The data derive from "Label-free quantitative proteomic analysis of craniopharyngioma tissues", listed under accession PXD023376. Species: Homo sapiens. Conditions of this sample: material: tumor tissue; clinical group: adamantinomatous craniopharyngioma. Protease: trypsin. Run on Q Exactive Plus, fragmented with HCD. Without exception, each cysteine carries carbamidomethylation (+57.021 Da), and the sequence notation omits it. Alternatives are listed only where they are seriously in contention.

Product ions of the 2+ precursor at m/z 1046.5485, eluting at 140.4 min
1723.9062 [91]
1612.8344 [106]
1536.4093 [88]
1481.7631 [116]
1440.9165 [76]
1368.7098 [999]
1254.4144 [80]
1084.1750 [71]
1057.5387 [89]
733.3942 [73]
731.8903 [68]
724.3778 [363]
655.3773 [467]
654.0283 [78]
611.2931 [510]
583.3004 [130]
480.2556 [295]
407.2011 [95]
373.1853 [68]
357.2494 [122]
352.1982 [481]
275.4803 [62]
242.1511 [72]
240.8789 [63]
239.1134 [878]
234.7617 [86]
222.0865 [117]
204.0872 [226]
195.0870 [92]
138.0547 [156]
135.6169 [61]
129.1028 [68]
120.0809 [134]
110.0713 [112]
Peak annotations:
- y3+, 357.2494
- y6+, 655.3773
- y9+, 1057.5387
- y12+, 1368.7098
- y14+, 1612.8344
- b2+, 239.1134
- b3+, 352.1982
- b4+, 480.2556
- b5+, 611.2931
- b6+, 724.3778
- y1-H2O+, 129.1028
- a5+, 583.3004
- internal IQ, 242.1511
- H immonium, 110.0713
Matches:
1. THIQMLPTLWSEPSNPLK, probability 90%
Error: +0.1 ppm; Bonds covered: 8 of 17; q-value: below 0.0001; Protein: Immunoglobulin superfamily member 1 (IGSF1, Q8N6C5); Position in protein: 201-218; Neutral mass: 2091.082 Da; Residues the ladder does not order: T1-H2, P7-L9, W10-E12, P13-N15, P16-K18